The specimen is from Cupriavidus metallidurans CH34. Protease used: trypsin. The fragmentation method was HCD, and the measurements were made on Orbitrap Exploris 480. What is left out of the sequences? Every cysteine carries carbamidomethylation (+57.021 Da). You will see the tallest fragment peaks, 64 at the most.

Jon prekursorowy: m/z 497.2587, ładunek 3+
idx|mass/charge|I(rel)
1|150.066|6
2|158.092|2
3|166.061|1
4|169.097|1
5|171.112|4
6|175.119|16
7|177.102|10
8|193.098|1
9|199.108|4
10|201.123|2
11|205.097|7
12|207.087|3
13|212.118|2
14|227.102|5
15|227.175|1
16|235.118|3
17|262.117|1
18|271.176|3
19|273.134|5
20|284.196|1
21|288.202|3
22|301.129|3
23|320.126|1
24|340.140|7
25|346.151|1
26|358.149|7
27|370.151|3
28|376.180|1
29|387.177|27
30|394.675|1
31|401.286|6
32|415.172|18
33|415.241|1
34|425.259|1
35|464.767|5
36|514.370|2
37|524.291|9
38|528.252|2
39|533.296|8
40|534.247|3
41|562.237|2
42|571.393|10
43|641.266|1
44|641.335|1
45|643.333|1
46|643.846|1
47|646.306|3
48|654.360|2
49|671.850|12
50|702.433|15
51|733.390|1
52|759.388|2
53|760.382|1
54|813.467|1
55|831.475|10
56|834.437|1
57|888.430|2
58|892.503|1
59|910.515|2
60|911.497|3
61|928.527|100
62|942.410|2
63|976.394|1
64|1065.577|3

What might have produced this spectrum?
#1 FGGYHPEMGLLLR: 0.99

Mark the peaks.
175.119 y1 | 288.202 y2 | 401.286 y3 | 514.370 y4 | 571.393 y5 | 702.433 y6 | 831.475 y7 | 928.527 y8 | 464.767 y8++ | 1065.577 y9 | 533.296 y9++ | 643.333 y11++ | 671.850 y12++ | 205.097 b2 | 262.117 b3 | 562.237 b5 | 394.675 b7++ | 976.394 b9 | 158.092 y1-NH3 | 271.176 y2-NH3 | 813.467 y7-H2O | 910.515 y8-H2O | 911.497 y8-NH3 | 524.291 y9-H2O++ | 177.102 a2 | 534.247 a5 | 171.112 internal GL | 199.108 internal PE-CO | 227.102 internal PE | 227.175 internal LL | 235.118 internal HP | 273.134 internal YH-CO | 284.196 internal GLL | 301.129 internal YH | 358.149 internal GYH | 415.172 internal GGYH | 641.335 internal PEMGLL

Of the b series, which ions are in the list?
b2, b3, b5, b7 and b9.

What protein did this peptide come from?
Leucine/isoleucine/valine transporter subunit, periplasmic-binding component of ABC superfamily (livK1, Q1LKG9), residues 228 to 240.

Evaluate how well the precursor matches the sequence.
Calculated m/z 497.2589 implies an error of -0.3 ppm.